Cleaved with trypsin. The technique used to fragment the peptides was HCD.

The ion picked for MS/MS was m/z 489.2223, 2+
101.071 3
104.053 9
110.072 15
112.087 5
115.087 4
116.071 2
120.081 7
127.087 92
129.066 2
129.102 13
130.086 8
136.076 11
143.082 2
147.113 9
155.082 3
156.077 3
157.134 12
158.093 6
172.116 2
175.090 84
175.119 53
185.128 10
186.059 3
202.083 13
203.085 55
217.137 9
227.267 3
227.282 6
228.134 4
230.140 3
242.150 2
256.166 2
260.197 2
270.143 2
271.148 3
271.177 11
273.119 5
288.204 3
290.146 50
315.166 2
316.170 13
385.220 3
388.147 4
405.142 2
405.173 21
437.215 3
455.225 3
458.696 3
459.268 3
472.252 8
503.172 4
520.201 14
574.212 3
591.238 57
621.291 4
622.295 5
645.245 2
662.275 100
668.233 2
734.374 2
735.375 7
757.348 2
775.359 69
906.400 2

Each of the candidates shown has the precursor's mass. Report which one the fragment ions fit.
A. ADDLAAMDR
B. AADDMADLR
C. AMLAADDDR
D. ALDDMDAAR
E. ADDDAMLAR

Selected: C, AMLAADDDR.

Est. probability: 99%
Assigned peaks:
| m/z | ion |
|---|---|
| 662.275 | y6 |
| 175.090 | a2 |
| 775.359 | y7 |
| 591.238 | y5 |
| 203.085 | b2 |
| 175.119 | y1 |
| 290.146 | y2 |
| 405.173 | y3 |
| 520.201 | y4 |
| 316.170 | b3 |
| 157.134 | internal-LA-28 |
| 185.128 | internal-LA |
| 104.053 | immonium M |
| 158.093 | y1-17 |
| 112.087 | immonium R-17 |
| 273.119 | y2-17 |
| 115.087 | internal-AA-28 |
| 388.147 | y3-17 |
| 503.172 | y4-17 |
| 574.212 | y5-17 |
| 906.400 | y8 |
| 256.166 | internal-LAA |
| 143.082 | internal-AA |
| 645.245 | y6-17 |
| 757.348 | y7-18 |